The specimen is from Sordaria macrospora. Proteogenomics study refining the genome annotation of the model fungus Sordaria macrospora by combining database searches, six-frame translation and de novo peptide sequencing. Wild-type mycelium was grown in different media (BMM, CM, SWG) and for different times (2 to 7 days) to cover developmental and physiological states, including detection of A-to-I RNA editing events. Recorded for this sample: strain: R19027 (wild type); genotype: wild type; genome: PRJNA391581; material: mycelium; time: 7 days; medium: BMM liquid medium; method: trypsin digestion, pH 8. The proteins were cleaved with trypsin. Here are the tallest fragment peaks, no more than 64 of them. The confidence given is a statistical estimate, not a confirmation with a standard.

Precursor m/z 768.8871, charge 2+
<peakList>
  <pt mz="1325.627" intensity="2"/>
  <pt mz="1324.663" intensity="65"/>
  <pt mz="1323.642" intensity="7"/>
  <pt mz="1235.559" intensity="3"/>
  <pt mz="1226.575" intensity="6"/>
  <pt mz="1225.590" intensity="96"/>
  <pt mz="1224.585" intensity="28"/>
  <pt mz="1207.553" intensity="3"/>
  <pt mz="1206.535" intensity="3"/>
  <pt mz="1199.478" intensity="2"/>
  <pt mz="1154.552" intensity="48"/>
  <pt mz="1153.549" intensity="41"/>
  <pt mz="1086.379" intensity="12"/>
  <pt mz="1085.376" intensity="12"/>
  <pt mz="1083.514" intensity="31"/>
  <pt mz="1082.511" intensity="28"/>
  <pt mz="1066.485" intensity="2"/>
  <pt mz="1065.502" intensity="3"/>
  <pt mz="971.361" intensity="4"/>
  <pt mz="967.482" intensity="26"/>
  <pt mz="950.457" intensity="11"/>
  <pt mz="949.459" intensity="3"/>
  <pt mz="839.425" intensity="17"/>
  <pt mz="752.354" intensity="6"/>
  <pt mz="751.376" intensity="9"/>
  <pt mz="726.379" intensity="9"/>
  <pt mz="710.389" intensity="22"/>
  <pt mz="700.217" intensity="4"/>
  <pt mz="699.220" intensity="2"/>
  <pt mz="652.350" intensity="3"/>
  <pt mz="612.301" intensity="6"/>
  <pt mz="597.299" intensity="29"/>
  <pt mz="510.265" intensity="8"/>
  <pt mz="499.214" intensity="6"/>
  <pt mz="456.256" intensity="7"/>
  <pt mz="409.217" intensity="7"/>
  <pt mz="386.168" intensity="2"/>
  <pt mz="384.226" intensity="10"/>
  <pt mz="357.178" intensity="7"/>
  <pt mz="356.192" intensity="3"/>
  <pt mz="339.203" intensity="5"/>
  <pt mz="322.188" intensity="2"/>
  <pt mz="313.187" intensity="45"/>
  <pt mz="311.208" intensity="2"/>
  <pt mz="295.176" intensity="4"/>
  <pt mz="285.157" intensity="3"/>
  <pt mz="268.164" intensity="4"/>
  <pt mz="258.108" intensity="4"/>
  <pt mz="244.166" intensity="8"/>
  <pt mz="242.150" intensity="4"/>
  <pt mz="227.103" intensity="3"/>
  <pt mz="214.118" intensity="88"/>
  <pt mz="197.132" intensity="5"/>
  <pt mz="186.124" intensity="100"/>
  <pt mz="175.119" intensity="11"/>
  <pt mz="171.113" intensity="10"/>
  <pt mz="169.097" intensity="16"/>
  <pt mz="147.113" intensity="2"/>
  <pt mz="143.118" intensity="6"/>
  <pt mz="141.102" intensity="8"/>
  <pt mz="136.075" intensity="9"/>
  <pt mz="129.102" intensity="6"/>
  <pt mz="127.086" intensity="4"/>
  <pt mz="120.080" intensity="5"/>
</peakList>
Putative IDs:
* NVVAADQELSTSFR [secure]
Modifications: none
Elemental formula: C65H105N19O24
Monoisotopic mass: 1535.7580 Da
Mass error: +1.1 ppm
Intensity explained: 64%
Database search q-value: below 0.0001
Taxon: Sordaria macrospora
Specificity: one end was not made by the enzyme
Assignments:
120.080	immonium F
143.118	int(VA-28)
171.113	int(VA)
175.119	y1
186.124	a2
214.118	b2
242.150	int(VAA)
258.108	int(QE)
295.176	b3-18
313.187	b3
322.188	y2
357.178	int(VAAD)
384.226	b4
386.168	int(AADQ)
409.217	y3
510.265	y4
597.299	y5
710.389	y6
839.425	y7
950.457	y8-17
967.482	y8
1082.511	y9
1083.514	y9 13C
1153.549	y10
1154.552	y10 13C
1207.553	y11-17
1224.585	y11
1323.642	y12